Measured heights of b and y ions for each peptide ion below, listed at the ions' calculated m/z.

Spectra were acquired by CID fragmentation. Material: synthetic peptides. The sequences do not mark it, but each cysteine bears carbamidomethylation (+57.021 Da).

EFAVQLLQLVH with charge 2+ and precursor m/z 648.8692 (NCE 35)
* 255.145 (7.5) (y2)
* 277.118 (7.5) (b2)
* 348.155 (16.4) (b3)
* 368.229 (38.8) (y3)
* 425.761 (6.0) (y7 2+)
* 447.224 (19.4) (b4)
* 475.295 (7.5) (y8 2+)
* 496.288 (70.2) (y4)
* 510.814 (10.4) (y9 2+)
* 575.282 (23.9) (b5)
* 584.348 (9.0) (y10 2+)
* 609.372 (77.6) (y5)
* 688.366 (19.4) (b6)
* 722.456 (61.2) (y6)
* 801.451 (44.8) (b7)
* 850.515 (100.0) (y7)
* 929.509 (43.3) (b8)
* 949.583 (25.4) (y8)
* 1020.620 (20.9) (y9)
* 1042.593 (10.4) (b9)
* 1141.662 (32.8) (b10)

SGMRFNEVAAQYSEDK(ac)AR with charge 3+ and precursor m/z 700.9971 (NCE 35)
* 246.156 (6.0) (y2)
* 374.185 (1.0) (y6 2+)
* 416.262 (8.0) (y3)
* 432.202 (2.0) (b4)
* 455.717 (14.0) (y7 2+)
* 461.216 (5.0) (b8 2+)
* 496.735 (20.0) (b9 2+)
* 519.746 (11.0) (y8 2+)
* 531.289 (20.0) (y4)
* 532.253 (34.0) (b10 2+)
* 555.265 (13.0) (y9 2+)
* 579.271 (2.0) (b5)
* 590.783 (6.0) (y10 2+)
* 596.282 (51.0) (b11 2+)
* 640.318 (3.0) (y11 2+)
* 660.331 (27.0) (y5)
* 677.814 (100.0) (b12 2+)
* 693.314 (2.0) (b6)
* 721.330 (18.0) (b13 2+)
* 747.363 (75.0) (y6)
* 785.851 (15.0) (b14 2+)
* 822.356 (5.0) (b7)
* 835.394 (1.0) (y14 2+)
* 843.365 (13.0) (b15 2+)
* 910.427 (53.0) (y7)
* 921.425 (15.0) (b8)
* 928.418 (32.0) (b16 2+)
* 963.936 (26.0) (b17 2+)
* 992.462 (18.0) (b9)
* 1038.485 (14.0) (y8)
* 1063.499 (12.0) (b10)
* 1109.522 (6.0) (y9)
* 1180.559 (4.0) (y10)
* 1191.557 (9.0) (b11)

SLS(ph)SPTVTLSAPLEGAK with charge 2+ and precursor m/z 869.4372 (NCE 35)
* 275.171 (4.0) (y3)
* 368.122 (1.0) (b3)
* 404.214 (2.0) (y4)
* 455.154 (1.0) (b4)
* 517.298 (1.0) (y5)
* 543.314 (1.0) (y11 2+)
* 552.207 (2.0) (b5)
* 614.351 (49.0) (y6)
* 642.364 (15.0) (y13 2+)
* 653.254 (3.0) (b6)
* 685.388 (33.0) (y7)
* 752.323 (3.0) (b7)
* 769.379 (6.0) (y15 2+)
* 772.420 (50.0) (y8)
* 853.370 (5.0) (b8)
* 885.504 (28.0) (y9)
* 966.454 (5.0) (b9)
* 986.552 (100.0) (y10)
* 1053.486 (5.0) (b10)
* 1085.620 (9.0) (y11)
* 1124.523 (3.0) (b11)
* 1186.668 (6.0) (y12)
* 1221.576 (1.0) (b12)
* 1283.721 (37.0) (y13)
* 1370.753 (5.0) (y14)
* 1463.703 (2.0) (b14)
* 1591.761 (1.0) (b16)

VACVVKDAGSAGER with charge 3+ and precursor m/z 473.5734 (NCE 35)
* 171.113 (11.0) (b2)
* 216.614 (1.0) (y4 2+)
* 260.130 (4.0) (y5 2+)
* 288.640 (2.0) (y6 2+)
* 304.162 (2.0) (y2)
* 329.191 (2.0) (b6 2+)
* 331.143 (15.0) (b3)
* 361.183 (33.0) (y3)
* 386.705 (5.0) (b7 2+)
* 422.223 (10.0) (b8 2+)
* 430.212 (8.0) (b4)
* 432.220 (15.0) (y4)
* 445.720 (8.0) (y9 2+)
* 450.734 (6.0) (b9 2+)
* 494.250 (8.0) (b10 2+)
* 495.254 (18.0) (y10 2+)
* 519.252 (9.0) (y5)
* 529.280 (22.0) (b5)
* 544.788 (35.0) (y11 2+)
* 558.279 (8.0) (b12 2+)
* 576.274 (15.0) (y6)
* 624.804 (100.0) (y12 2+)
* 647.311 (1.0) (y7)
* 657.375 (2.0) (b6)
* 660.322 (19.0) (y13 2+)
* 762.338 (3.0) (y8)
* 772.402 (5.0) (b7)
* 843.439 (3.0) (b8)
* 900.461 (3.0) (b9)
* 987.493 (1.0) (b10)

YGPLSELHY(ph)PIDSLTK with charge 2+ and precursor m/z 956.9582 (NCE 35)
* 318.145 (3.0) (b3)
* 361.245 (4.0) (y3)
* 431.229 (3.0) (b4)
* 448.277 (53.0) (y4)
* 449.227 (4.0) (b8 2+)
* 508.739 (2.0) (y8 2+)
* 518.261 (3.0) (b5)
* 563.304 (11.0) (y5)
* 570.742 (2.0) (b9 2+)
* 577.268 (2.0) (y9 2+)
* 619.268 (3.0) (b10 2+)
* 633.810 (2.0) (y10 2+)
* 647.304 (6.0) (b6)
* 675.810 (5.0) (b11 2+)
* 676.388 (4.0) (y6)
* 698.331 (3.0) (y11 2+)
* 733.324 (12.0) (b12 2+)
* 741.847 (37.0) (y12 2+)
* 760.388 (7.0) (b7)
* 773.440 (89.0) (y7)
* 776.840 (8.0) (b13 2+)
* 798.389 (11.0) (y13 2+)
* 833.382 (5.0) (b14 2+)
* 846.916 (85.0) (y14 2+)
* 875.427 (26.0) (y15 2+)
* 883.905 (17.0) (b15 2+)
* 897.446 (45.0) (b8)
* 1016.470 (59.0) (y8)
* 1140.476 (79.0) (b9)
* 1153.529 (50.0) (y9)
* 1237.529 (2.0) (b10)
* 1266.613 (37.0) (y10)
* 1350.613 (21.0) (b11)
* 1395.656 (9.0) (y11)
* 1465.640 (100.0) (b12)
* 1482.688 (21.0) (y12)
* 1552.672 (4.0) (b13)
* 1595.772 (4.0) (y13)
* 1665.756 (10.0) (b14)
* 1749.846 (1.0) (y15)
* 1766.804 (5.0) (b15)